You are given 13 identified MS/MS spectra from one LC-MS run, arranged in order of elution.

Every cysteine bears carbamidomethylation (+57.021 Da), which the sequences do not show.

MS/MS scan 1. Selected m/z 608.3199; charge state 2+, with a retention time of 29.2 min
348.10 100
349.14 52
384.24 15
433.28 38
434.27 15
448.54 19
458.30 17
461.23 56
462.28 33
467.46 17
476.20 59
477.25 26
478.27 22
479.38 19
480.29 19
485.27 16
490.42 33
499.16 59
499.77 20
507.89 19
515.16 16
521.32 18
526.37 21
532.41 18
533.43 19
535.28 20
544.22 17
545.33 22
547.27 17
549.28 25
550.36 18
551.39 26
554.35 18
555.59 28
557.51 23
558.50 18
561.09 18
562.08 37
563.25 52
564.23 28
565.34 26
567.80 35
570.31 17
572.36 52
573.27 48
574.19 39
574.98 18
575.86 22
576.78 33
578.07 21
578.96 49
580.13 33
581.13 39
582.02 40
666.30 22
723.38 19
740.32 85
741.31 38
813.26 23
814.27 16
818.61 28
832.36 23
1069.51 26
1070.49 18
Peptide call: NRLPSGDLSEK
How sure: 90%
Formula: C50H86N16O19
Assignments:
b3 384.24
y4-H2O 458.30
y4 476.20
y4 iso1 477.25
y10^2+ or b5-NH3 551.39
b7-NH3 723.38
b7 740.32
b7 iso1 741.31
y8 832.36
b10 1069.51
b10 iso1 1070.49

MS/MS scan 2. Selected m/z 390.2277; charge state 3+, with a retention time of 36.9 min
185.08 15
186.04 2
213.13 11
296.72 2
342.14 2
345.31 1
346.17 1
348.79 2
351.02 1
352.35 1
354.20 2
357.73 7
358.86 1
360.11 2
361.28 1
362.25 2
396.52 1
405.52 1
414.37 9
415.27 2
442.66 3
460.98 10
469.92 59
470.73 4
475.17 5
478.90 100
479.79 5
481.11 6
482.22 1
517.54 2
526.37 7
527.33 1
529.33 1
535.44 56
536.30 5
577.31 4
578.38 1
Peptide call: VLELHSTTLR
How sure: 99%
Formula: C51H89N15O16
Assignments:
a2 185.08
b2 213.13
b5^2+ 296.72
y6-H2O^2+ 348.79
y6^2+ 357.73
y7^2+ 414.37
y8-H2O^2+ 469.92
y8^2+ 478.90
y9-H2O^2+ 526.37
y9^2+ 535.44
y5 577.31
y5 iso1 578.38

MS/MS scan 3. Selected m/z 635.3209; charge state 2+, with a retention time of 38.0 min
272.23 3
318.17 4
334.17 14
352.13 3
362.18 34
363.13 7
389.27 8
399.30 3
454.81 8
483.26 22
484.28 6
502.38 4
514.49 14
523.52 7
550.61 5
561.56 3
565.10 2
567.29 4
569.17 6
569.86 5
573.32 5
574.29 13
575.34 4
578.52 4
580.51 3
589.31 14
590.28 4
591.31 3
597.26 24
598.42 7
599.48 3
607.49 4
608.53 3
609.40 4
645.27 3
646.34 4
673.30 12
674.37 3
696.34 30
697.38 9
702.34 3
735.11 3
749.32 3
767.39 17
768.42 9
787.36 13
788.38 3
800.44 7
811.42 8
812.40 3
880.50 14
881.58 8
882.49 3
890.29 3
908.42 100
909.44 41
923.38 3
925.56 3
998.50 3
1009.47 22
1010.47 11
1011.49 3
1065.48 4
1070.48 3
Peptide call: [-17.0265]-QLHPDVNPNPR
How sure: 99%
Formula: C55H84N18O17
Assignments:
y2 272.23
a3 334.17
b3 362.18
b3 iso1 363.13
y4 483.26
y4 iso1 484.28
y9-H2O^2+ 514.49
b5 574.29
b5 iso1 575.34
y5 597.26
y5 iso1 598.42
b6 673.30
b6 iso1 674.37
y6 696.34
y6 iso1 697.38
b7 787.36
b7 iso1 788.38
y7 811.42
y7 iso1 812.40
y8 908.42
y8 iso1 909.44
b9 998.50

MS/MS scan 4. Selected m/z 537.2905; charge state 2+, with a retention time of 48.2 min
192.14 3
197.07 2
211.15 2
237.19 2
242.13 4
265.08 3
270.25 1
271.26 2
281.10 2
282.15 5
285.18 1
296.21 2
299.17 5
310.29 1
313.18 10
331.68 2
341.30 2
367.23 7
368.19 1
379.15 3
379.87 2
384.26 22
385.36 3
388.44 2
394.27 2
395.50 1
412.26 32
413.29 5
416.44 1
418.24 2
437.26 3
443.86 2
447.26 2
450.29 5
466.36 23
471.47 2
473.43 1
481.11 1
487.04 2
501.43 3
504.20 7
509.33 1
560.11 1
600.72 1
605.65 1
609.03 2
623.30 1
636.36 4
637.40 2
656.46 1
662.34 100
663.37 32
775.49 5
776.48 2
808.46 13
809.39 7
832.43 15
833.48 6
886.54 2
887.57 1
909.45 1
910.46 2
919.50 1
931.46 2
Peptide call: AAVGLPFGGER
How sure: 99%
Formula: C48H76N14O14
Assignments:
b3 242.13
b4-H2O 281.10
b4-NH3 282.15
b4 299.17
y6^2+ 331.68
a5 384.26
b5 412.26
b5 iso1 413.29
y9^2+ 466.36
y6 662.34
y6 iso1 663.37
y7 775.49
y7 iso1 776.48
y8 832.43
y8 iso1 833.48
y9 931.46

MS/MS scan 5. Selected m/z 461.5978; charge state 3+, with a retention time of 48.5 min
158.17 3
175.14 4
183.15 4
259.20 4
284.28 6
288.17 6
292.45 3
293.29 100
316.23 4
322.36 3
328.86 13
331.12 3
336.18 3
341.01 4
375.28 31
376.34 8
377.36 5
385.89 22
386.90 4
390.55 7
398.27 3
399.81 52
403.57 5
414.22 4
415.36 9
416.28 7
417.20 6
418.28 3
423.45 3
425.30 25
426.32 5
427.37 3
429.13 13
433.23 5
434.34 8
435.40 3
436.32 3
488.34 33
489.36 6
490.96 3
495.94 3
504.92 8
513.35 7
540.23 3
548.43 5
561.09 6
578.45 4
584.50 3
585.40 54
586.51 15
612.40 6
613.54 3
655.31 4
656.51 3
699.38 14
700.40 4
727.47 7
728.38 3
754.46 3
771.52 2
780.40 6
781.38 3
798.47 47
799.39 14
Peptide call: LHYVVDAPLSIR
How sure: 99%
Formula: C64H103N17O17
Assignments:
y1-NH3 158.17
y1 175.14
y2 288.17
y5^2+ 293.29
y6^2+ 328.86
y3 375.28
y3 iso1 376.34
b7^2+ 399.81
b3 414.22
y4 488.34
y4 iso1 489.36
b9^2+ 504.92
b4 513.35
y5 585.40
y5 iso1 586.51
b5 612.40
b5 iso1 613.54
a6 699.38
b6 727.47
b6 iso1 728.38
y7 771.52
b7 798.47
b7 iso1 799.39

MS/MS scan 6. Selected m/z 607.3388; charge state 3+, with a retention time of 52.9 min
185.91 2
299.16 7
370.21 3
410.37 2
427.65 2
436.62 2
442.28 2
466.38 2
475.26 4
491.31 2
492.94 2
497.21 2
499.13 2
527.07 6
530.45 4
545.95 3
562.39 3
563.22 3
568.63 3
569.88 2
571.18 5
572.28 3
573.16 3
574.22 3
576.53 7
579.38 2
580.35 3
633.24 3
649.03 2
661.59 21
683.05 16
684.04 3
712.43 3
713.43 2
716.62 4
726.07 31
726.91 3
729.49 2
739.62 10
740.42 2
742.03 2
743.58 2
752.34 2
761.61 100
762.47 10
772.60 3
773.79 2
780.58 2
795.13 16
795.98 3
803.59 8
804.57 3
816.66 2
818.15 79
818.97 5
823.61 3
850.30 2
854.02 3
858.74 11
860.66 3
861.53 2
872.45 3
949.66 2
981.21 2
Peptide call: NALAEGIVAGGGAALLHASK
How sure: 99%
Formula: C79H134N24O25
Assignments:
b3 299.16
y4 442.28
y11^2+ 491.31
y15^2+ 661.59
y16^2+ 726.07
y7 739.62
y7 iso1 740.42
y17^2+ 761.61
y18^2+ 818.15

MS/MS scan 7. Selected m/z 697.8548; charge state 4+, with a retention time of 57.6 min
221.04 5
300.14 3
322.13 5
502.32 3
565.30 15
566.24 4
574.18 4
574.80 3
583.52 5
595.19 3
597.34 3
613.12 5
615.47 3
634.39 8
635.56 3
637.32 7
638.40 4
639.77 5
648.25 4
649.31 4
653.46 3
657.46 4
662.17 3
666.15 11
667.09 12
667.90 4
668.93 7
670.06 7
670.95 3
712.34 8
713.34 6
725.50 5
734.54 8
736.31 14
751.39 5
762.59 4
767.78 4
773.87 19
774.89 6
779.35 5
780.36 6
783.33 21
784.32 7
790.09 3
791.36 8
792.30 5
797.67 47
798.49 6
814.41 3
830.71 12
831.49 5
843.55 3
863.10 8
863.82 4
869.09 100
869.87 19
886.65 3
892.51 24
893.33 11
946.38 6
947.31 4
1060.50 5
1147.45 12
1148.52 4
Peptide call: LADVALAMSHEALQATNSTLNPDIHR
How sure: 99%
Formula: C118H194N36O40S
Assignments:
b3 300.14
b6-H2O 565.30
b6-H2O iso1 566.24
y11^2+ 634.39
y5 637.32
y5 iso1 638.40
y20^3+ 736.31
y6 751.39
y21^3+ 773.87
y22^3+ 797.67
y23^3+ 830.71
b17^2+ or y24^3+ 869.09
y25^3+ 892.51

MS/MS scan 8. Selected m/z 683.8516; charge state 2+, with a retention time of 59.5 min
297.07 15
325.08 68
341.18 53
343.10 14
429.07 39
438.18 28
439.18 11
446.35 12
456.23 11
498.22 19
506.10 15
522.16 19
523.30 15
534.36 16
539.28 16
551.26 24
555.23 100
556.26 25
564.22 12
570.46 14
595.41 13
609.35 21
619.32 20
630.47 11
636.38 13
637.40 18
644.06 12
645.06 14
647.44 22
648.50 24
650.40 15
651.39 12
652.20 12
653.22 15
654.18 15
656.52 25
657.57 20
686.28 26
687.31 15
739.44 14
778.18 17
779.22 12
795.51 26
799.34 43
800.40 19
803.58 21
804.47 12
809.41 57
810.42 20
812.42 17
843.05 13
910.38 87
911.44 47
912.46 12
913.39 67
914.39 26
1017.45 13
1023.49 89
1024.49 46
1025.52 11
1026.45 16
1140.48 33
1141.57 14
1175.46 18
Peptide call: LLNLNLMGCYR
How sure: 99%
Formula: C59H99N17O16S2
Assignments:
b3 341.18
y3 498.22
b5-NH3 551.26
y4 555.23
y4 iso1 556.26
y5 686.28
y5 iso1 687.31
b7-NH3 795.51
y6 799.34
y6 iso1 800.40
b7 812.42
y7 913.39
y7 iso1 914.39
y8 1026.45
y9 1140.48
y9 iso1 1141.57

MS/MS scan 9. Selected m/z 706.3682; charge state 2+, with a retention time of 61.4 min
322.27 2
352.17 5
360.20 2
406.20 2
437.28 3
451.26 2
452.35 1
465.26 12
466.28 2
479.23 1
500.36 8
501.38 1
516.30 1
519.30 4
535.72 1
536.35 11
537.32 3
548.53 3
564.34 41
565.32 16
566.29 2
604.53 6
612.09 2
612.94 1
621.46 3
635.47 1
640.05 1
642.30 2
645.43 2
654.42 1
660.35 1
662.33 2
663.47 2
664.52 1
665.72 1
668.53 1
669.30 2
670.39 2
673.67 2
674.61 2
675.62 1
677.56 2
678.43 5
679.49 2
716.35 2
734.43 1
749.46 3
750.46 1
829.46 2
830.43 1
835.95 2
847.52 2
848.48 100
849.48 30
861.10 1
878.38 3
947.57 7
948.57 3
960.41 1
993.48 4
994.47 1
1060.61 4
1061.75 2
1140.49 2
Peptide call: GFM[+15.9949]LVPEVAFSAK
How sure: 99%
Formula: C66H102N14O18S
Assignments:
b3 352.17
a4 437.28
b4 465.26
b4 iso1 466.28
a5 536.35
b5 564.34
b5 iso1 565.32
y8 848.48
y8 iso1 849.48
y9 947.57
y9 iso1 948.57
y10 1060.61
y10 iso1 1061.75

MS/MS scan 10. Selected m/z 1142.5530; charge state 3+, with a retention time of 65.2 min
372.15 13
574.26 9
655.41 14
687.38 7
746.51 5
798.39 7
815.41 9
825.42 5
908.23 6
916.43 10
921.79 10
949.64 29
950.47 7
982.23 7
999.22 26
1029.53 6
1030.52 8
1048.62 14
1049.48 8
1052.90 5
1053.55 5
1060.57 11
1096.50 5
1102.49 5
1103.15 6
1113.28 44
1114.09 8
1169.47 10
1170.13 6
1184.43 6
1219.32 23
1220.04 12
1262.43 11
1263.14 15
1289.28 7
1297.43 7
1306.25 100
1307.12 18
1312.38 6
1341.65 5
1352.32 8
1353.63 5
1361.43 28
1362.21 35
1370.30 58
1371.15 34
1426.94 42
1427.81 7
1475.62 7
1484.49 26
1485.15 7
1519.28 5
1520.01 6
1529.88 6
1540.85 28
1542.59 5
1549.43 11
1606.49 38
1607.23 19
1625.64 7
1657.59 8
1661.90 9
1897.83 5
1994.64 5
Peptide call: ITDEDIQSSVLEVVGSNVSTCYITCPADPKK
How sure: 99%
Formula: C145H237N37O54S2
Assignments:
y3 372.15
b5 574.26
y6 655.41
b6 687.38
y7 or b7 815.41
y8 916.43
y17^2+ 949.64
y18^2+ 999.22
y9 1029.53
y19^2+ 1048.62
a10 1060.57
y20^2+ 1113.28
y21^2+ 1169.47
b11-NH3 1184.43
y22^2+ 1219.32
y23^2+ 1262.43
y24^2+ or b24^2+ 1306.25
y25-H2O^2+ 1361.43
y25^2+ 1370.30
y26^2+ 1426.94
y27^2+ 1484.49
y13 1540.85
y29^2+ 1606.49
y17 1897.83

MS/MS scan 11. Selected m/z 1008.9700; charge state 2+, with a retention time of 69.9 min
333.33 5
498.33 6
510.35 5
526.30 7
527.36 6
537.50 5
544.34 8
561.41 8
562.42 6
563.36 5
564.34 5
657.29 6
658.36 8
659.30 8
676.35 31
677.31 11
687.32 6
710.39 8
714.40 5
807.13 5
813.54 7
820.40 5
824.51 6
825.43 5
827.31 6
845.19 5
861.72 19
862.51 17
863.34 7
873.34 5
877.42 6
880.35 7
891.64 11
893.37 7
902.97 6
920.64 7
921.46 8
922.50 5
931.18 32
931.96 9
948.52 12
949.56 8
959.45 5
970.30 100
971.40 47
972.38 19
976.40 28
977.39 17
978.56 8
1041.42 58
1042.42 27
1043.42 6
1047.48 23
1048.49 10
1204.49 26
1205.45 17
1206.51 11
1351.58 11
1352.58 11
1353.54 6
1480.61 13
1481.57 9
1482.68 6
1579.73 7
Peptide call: GVPALVEFYAPWCGYCK
How sure: 99%
Formula: C95H133N21O24S2
Assignments:
y10^2+ 676.35
y5 687.32
b8 813.54
y6 873.34
y15^2+ 931.18
a9 948.52
b9-NH3 959.45
y7 970.30
y7 iso1 971.40
b9 976.40
b9 iso1 977.39
y8 1041.42
y8 iso1 1042.42
b10 1047.48
b10 iso1 1048.49
y9 1204.49
y9 iso1 1205.45
y10 1351.58
y10 iso1 1352.58
y11 1480.61
y11 iso1 1481.57
y12 1579.73

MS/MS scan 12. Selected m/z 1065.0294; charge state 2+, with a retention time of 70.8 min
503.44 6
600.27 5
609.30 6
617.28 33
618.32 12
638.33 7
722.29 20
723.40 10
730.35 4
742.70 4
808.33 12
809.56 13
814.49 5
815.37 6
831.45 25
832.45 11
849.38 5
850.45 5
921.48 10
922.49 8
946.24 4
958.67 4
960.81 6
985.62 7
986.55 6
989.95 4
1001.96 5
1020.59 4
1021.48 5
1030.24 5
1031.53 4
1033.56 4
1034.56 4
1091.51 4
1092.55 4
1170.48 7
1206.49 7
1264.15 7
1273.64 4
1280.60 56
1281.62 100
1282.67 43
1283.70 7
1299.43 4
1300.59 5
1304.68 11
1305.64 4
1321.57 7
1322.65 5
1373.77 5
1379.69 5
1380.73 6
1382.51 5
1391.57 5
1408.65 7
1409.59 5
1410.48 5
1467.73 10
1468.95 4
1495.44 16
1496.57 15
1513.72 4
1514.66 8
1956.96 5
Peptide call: IM[+15.9949]SDEASVPYVIGLFTNEK
How sure: 90%
Formula: C95H149N21O32S
Assignments:
y5 638.33
a7 722.29
y7 808.33
b8-H2O 831.45
b8-H2O iso1 832.45
b8 849.38
y8 921.48
y8 iso1 922.49
b9 946.24
y9 1020.59
b10-H2O 1091.51
y11 1280.60
b12 1321.57
b12 iso1 1322.65
y12 1379.69

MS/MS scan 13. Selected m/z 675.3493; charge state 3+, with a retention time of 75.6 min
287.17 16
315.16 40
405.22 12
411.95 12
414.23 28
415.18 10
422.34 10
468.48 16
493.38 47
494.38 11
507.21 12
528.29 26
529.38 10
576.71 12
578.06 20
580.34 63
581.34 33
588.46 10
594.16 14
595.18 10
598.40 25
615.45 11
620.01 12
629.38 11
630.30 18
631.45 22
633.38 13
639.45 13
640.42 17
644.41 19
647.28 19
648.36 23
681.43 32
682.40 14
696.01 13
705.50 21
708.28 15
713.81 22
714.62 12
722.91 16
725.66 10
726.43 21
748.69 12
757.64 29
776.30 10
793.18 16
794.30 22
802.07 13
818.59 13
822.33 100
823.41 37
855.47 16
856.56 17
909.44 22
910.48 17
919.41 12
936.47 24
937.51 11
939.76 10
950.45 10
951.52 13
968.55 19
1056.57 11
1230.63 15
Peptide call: ELQNLQELFDLTSAQFK
How sure: 99%
Formula: C91H142N22O30
Assignments:
y3-NH3 405.22
y3 422.34
y4 493.38
y4 iso1 494.38
y5 580.34
b5 598.40
y6 681.43
y6 iso1 682.40
y12^2+ or b12-H2O^2+ 713.81
b12^2+ 722.91
b6 726.43
b14^2+ 802.07
b7 855.47
y8 909.44
b16^2+ or y16-NH3^2+ 939.76
b8 968.55
y9 1056.57
b10 1230.63

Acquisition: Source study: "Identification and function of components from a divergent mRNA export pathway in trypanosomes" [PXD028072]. Source species: Trypanosoma cruzi Dm28c. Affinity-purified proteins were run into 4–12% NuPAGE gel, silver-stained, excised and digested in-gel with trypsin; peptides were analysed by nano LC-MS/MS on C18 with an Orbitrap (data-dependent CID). Sample details: strain: Dm28c; genotype: wild type. The proteins underwent trypsin digestion. These spectra were measured on LTQ Orbitrap XL ETD. Fragment masses are of low resolution, good to about 0.5 m/z.